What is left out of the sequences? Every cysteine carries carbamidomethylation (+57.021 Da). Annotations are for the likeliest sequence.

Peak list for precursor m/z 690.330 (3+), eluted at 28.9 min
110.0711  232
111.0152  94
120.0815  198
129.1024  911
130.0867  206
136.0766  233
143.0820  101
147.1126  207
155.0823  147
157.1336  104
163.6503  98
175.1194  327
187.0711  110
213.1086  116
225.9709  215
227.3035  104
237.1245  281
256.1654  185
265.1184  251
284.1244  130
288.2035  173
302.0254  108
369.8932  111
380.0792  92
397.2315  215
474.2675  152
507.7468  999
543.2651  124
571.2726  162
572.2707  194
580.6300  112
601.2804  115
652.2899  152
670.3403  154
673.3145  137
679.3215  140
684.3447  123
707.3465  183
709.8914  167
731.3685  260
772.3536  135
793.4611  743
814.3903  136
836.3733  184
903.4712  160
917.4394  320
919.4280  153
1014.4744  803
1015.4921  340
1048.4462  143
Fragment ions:
y1	175.1194
y2	288.2035
y4	474.2675
y6	731.3685
y8	917.4394
y9++	507.7468
y10++	543.2651
b2	143.0820
b3	256.1654
b6	571.2726
b7	670.3403
internal DAP	284.1244
Proposed sequence: AALEADVQADAPGEQEGEIR (prob. 99%)
Mods: none
Bond coverage: 11 of 19
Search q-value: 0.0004
Measured neutral mass: 2067.968 Da
Order taken from the database: E4-D6, Q8-D10, G13-E14, Q15-E16, G17-E18

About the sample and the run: Sample: Scophthalmus maximus. Sample details: material: liver lipid droplets; time: 48 hours post-injection; treatment: PBS injection (control). Digest: trypsin. Instrument = Q Exactive HF; fragmentation = HCD.